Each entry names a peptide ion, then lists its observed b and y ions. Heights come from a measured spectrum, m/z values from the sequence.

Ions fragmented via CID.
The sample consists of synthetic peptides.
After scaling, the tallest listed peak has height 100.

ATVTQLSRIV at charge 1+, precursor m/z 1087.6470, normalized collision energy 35
- 387.271;2.00 y3
- 474.303;2.00 y4
- 501.267;2.00 b5
- 587.388;5.00 y5
- 614.351;7.00 b6
- 701.383;3.00 b7
- 715.446;4.00 y6
- 816.494;6.00 y7
- 857.484;100.00 b8
- 915.562;6.00 y8
- 970.568;45.00 b9
- 1016.610;1.00 y9

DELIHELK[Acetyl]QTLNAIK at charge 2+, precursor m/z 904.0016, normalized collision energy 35
- 260.197;1.00 y2
- 331.234;7.00 y3
- 358.161;21.00 b3
- 445.277;15.00 y4
- 471.245;7.00 b4
- 510.772;2.00 b8++
- 558.361;9.00 y5
- 574.801;1.00 b9++
- 600.353;1.00 y10++
- 608.304;24.00 b5
- 625.325;13.00 b10++
- 659.409;28.00 y6
- 668.883;100.00 y11++
- 681.867;4.00 b11++
- 725.425;30.00 y12++
- 737.346;45.00 b6
- 738.888;8.00 b12++
- 774.407;81.01 b13++
- 781.967;27.00 y13++
- 787.467;29.00 y7
- 830.949;5.00 b14++
- 846.488;46.00 y14++
- 850.430;34.01 b7
- 957.573;49.00 y8
- 1020.536;40.99 b8
- 1070.657;68.02 y9
- 1148.595;35.01 b9
- 1199.699;85.01 y10
- 1249.642;14.00 b10
- 1336.758;85.01 y11
- 1362.726;13.00 b11
- 1449.842;7.00 y12
- 1476.769;13.00 b12
- 1547.806;21.00 b13
- 1562.927;2.00 y13
- 1660.891;15.00 b14

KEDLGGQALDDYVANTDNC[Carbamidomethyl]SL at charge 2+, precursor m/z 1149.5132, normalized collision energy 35
- 379.165;2.00 y3
- 486.256;2.00 b4
- 493.208;4.00 y4
- 543.277;2.00 b5
- 600.299;2.00 b6
- 608.234;3.00 y5
- 709.282;9.00 y6
- 728.357;10.00 b7
- 799.394;10.00 b8
- 823.325;17.00 y7
- 845.900;2.00 b16++
- 894.362;46.00 y8
- 903.413;1.00 b17++
- 912.479;29.00 b9
- 960.435;4.00 b18++
- 993.431;16.00 y9
- 1027.505;22.00 b10
- 1040.450;18.01 b19++
- 1083.966;5.00 b20++
- 1156.494;1.00 y10
- 1271.521;6.00 y11
- 1305.596;29.00 b12
- 1386.548;15.00 y12
- 1404.664;100.00 b13
- 1475.701;48.00 b14
- 1499.632;8.00 y13
- 1570.669;8.00 y14
- 1589.744;18.99 b15
- 1690.792;9.00 b16
- 1698.728;1.00 y15
- 1755.749;2.00 y16
- 1805.819;8.00 b17
- 1812.771;5.00 y17
- 1919.862;4.00 b18
- 1925.854;2.00 y18

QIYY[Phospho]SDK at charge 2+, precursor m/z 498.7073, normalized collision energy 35
- 147.113;6.00 y1
- 242.150;4.00 b2
- 262.140;3.00 y2
- 349.172;35.01 y3
- 378.136;100.00 y5++
- 434.678;3.00 y6++
- 592.201;22.00 y4
- 648.243;41.99 b4
- 735.275;1.00 b5
- 755.265;30.00 y5
- 850.302;14.00 b6
- 868.349;3.00 y6

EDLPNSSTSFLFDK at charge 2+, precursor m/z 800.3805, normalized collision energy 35
- 245.077;2.00 b2
- 262.140;3.00 y2
- 358.161;5.00 b3
- 409.208;10.00 y3
- 522.292;8.00 y4
- 621.804;100.00 y11++
- 656.289;2.00 b6
- 669.361;7.00 y5
- 678.346;25.00 y12++
- 743.321;2.00 b7
- 756.393;8.00 y6
- 844.368;1.00 b8
- 857.440;9.00 y7
- 944.472;10.00 y8
- 1031.504;10.00 y9
- 1078.469;2.00 b10
- 1145.547;3.00 y10
- 1191.553;5.00 b11
- 1242.600;42.99 y11
- 1338.621;3.00 b12
- 1355.684;1.00 y12
- 1453.648;1.00 b13

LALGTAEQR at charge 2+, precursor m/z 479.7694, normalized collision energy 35
- 175.119;2.00 y1
- 185.128;27.00 b2
- 298.213;15.00 b3
- 303.178;12.00 y2
- 355.234;6.00 b4
- 387.709;100.00 y7++
- 423.227;6.00 y8++
- 432.220;16.00 y3
- 456.282;8.00 b5
- 503.257;26.00 y4
- 527.319;5.00 b6
- 604.305;22.00 y5
- 656.361;4.00 b7
- 661.326;72.02 y6
- 774.410;54.98 y7
- 784.420;3.00 b8
- 845.448;6.00 y8

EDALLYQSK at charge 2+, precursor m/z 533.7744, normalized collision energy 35
- 234.145;6.00 y2
- 245.077;3.00 b2
- 316.114;6.00 b3
- 362.203;18.99 y3
- 376.221;2.00 y6++
- 411.740;58.01 y7++
- 429.198;8.00 b4
- 525.267;100.00 y4
- 542.282;8.00 b5
- 638.351;85.99 y5
- 705.345;3.00 b6
- 751.435;10.00 y6
- 822.472;7.00 y7
- 833.404;2.00 b7
- 920.436;1.00 b8

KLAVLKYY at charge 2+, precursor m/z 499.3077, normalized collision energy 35
- 242.186;7.00 b2
- 293.665;1.00 y4++
- 313.223;3.00 b3
- 343.200;1.00 y5++
- 378.718;1.00 y6++
- 408.771;1.00 b7++
- 412.292;8.00 b4
- 435.260;2.00 y7++
- 473.239;15.00 y3
- 525.376;5.00 b5
- 586.324;18.99 y4
- 653.471;1.00 b6
- 685.392;16.00 y5
- 756.429;99.02 y6
- 869.513;100.00 y7

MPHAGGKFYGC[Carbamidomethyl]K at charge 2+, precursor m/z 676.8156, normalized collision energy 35
- 437.197;1.00 b4
- 494.218;2.00 b5
- 562.769;100.00 y10++
- 603.763;1.00 b11++
- 611.295;4.00 y11++
- 916.435;8.00 y8
- 987.472;4.00 y9
- 1124.531;1.00 y10

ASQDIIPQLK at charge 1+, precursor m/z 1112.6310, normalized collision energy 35
- 402.162;1.00 b4
- 485.308;100.00 y4
- 515.246;5.00 b5
- 598.392;9.00 y5
- 628.330;5.00 b6
- 711.476;10.00 y6
- 826.503;3.00 y7
- 853.441;5.00 b8
- 966.525;8.00 b9